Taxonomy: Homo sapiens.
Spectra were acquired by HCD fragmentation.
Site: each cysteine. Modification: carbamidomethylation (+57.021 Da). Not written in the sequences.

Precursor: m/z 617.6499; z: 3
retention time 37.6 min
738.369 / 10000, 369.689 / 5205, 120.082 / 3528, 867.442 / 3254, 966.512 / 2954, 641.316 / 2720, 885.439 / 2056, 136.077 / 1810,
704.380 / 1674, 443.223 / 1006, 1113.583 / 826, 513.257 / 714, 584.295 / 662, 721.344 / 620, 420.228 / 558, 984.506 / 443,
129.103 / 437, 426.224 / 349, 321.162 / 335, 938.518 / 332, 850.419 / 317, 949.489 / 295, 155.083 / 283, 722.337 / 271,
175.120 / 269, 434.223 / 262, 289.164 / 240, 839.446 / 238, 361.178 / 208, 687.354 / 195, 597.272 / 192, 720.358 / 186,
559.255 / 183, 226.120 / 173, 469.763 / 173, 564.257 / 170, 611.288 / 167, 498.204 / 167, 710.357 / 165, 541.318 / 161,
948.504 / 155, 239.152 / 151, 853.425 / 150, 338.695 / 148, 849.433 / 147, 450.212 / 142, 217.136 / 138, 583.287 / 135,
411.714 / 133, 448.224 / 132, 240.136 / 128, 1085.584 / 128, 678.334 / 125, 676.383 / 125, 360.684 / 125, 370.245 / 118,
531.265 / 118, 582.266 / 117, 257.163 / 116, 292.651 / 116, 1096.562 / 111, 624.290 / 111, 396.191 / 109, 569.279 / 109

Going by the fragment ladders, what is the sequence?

The neutral mass is 1849.928 Da for the 3+ precursor at m/z 617.6499.

Reading the y ions from the C-terminus, with water plus a proton (19.018) as the start:
y1 175.120: +156.102 = R
y2 289.164: +114.044 = N
y3 426.224: +137.060 = H
y4 513.257: +87.033 = S
y5 584.295: +71.038 = A
y6 641.316: +57.021 = G
y7 738.369: +97.053 = P
y8 885.439: +147.070 = F
y9 984.506: +99.067 = V
What is left from the last y ion to MH+: 866.43 = a gap of unknown composition

Starting from a proton (1.007), the b series reads from the N-terminus:
b2 257.163: +256.156 = a gap that could be K + Q
b3 370.245: +113.082 = L/I
b 541.318: +171.073 = a gap that could be G + N
b 704.380: +163.062 = Y
b 867.442: +163.062 = Y
b 966.512: +99.070 = V
b 1113.583: +147.071 = F

Result: [256.156 Da]L[171.073 Da]YYVFPGASHNR, incomplete where a mass is shown. L = Leu or Ile.

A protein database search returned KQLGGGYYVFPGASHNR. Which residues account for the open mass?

The gap of 256.156 is KQ, calculated 256.154.
The gap of 171.073 is GGG, calculated 171.064.
Calculated mass 1849.922 Da; observed 1849.928 Da.

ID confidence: very strong, 99%
Matched peaks:
120.082,imm. F
136.077,imm. Y
155.083,internal PG
175.120,y1
226.120,internal PGA
239.152,b2-H2O
240.136,b2-NH3
257.163,b2
289.164,y2
292.651,y5^2
321.162,y6^2
360.684,y7-H2O^2
361.178,y7-NH3^2
369.689,y7^2
370.245,b3
426.224,y3
434.223,b8^2
443.223,y8^2
450.212,internal PGASH
513.257,y4
541.318,b6
564.257,internal PGASHN
584.295,y5
624.290,y6-NH3
641.316,y6
676.383,a7
687.354,b7-NH3
704.380,b7
720.358,y7-H2O
721.344,y7-NH3
738.369,y7
839.446,a8
849.433,b8-H2O
850.419,b8-NH3
867.442,b8
885.439,y8
938.518,a9
948.504,b9-H2O
949.489,b9-NH3
966.512,b9
984.506,y9
1085.584,a10
1096.562,b10-NH3
1113.583,b10